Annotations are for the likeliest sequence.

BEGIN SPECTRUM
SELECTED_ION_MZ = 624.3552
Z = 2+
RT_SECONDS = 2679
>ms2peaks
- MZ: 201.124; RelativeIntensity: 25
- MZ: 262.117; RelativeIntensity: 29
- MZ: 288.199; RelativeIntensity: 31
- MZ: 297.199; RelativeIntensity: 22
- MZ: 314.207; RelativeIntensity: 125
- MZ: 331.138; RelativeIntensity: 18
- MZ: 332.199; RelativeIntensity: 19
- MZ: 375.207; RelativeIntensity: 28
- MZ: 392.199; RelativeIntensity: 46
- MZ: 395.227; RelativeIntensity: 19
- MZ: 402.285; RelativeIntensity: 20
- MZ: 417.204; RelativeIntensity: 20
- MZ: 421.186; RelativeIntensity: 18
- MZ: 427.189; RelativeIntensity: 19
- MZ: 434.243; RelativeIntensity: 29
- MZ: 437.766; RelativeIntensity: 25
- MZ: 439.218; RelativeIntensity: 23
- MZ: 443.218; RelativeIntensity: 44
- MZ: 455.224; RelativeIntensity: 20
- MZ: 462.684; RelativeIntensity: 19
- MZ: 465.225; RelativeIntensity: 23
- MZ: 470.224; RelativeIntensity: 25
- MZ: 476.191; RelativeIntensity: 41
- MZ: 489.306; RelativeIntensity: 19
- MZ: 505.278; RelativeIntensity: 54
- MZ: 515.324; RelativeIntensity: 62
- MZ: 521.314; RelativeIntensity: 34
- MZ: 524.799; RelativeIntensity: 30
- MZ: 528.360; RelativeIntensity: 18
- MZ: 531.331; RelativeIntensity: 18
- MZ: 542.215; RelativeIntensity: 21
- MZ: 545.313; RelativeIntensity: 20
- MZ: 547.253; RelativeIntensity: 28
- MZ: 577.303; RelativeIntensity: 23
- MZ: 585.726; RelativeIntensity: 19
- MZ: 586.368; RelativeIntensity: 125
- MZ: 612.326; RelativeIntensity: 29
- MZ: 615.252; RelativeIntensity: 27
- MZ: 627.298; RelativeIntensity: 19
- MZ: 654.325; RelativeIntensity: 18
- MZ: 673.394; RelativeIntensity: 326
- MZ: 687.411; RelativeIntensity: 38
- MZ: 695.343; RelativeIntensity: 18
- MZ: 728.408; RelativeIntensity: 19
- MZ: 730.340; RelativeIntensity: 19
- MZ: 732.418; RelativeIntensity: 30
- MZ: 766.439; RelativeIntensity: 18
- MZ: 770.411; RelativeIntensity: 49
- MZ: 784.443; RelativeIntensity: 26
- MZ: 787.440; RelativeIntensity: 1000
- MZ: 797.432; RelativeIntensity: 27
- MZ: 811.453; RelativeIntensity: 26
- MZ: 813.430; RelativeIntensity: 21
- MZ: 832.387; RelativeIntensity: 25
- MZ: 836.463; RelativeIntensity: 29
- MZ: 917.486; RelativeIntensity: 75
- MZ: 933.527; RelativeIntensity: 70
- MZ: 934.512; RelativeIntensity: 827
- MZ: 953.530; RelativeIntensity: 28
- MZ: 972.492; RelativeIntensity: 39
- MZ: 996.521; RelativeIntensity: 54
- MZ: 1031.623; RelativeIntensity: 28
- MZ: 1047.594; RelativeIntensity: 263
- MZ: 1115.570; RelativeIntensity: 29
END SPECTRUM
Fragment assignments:
288.199	y2 +IR
515.324	y4 +NL
586.368	y5 +A
673.394	y6 +S
787.440	y7 +N
934.512	y8 +F
1047.594	y9 +L
201.124	b2 +SL
314.207	b3 +L
770.411	y7-NH3
917.486	y8-NH3
262.117	internal FN
Sequence: SLLFNSANLIR
Confidence in the match: confident
Modifications: none | Elemental formula: C56H94N16O16 | From protein: Uncharacterized protein (Fjoh_3030, A5FFH0) | Residues: 86-96 | Precursor neutral mass: 1246.696 Da | Stretches of unproven order: S1-L2, N8-L9, I10-R11

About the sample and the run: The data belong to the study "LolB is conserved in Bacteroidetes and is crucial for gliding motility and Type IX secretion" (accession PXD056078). Species sampled: Flavobacterium johnsoniae. Cleavage enzyme: trypsin. Instrument | timsTOF Pro.